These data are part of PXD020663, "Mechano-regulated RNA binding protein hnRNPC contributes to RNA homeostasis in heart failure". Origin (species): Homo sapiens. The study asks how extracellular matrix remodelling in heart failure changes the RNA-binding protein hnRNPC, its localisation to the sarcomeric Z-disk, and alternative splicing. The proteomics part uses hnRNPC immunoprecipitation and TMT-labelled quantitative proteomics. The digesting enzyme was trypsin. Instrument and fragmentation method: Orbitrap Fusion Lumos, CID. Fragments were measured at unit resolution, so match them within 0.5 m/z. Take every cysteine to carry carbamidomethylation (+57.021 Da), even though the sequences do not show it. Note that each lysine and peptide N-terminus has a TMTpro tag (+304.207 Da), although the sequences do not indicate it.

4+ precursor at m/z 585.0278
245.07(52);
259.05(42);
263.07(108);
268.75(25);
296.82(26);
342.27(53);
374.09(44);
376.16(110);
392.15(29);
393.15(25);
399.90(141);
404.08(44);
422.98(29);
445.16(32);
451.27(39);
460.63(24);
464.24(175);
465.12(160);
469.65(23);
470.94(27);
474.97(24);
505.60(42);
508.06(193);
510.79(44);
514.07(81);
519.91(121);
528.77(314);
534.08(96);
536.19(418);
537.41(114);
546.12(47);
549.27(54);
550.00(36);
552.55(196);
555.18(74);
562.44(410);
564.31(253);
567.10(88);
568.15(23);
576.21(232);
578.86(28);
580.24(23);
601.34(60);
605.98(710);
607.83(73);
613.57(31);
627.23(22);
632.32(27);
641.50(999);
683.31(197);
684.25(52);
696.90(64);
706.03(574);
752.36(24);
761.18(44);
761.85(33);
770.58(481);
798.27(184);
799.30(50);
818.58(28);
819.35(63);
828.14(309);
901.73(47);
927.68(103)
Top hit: ACFDEEASGFIHEDHLR, probability 0.99
Mods: only the fixed ones
Molecular formula: C95[13C]7H150N26[15N]2O33S
Monoisotopic mass: 2336.0816 Da
Precursor error: +0.2 ppm
Bonds covered: 9 of 16
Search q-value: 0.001
Organism: Homo sapiens
Measured neutral mass: 2336.082 Da
Identified fragments:
376.16 b1
464.24 b5^2+
514.07 y13^3+
528.77 b6^2+
534.08 y8^2+
536.19 b2
552.55 y14^3+
562.44 y9^2+
564.31 b7^2+
605.98 y10^2+
607.83 b8^2+
641.50 y11^2+
683.31 b3
684.25 b3 M+1
706.03 y12^2+
770.58 y13^2+
798.27 b4
799.30 b4 M+1
828.14 y14^2+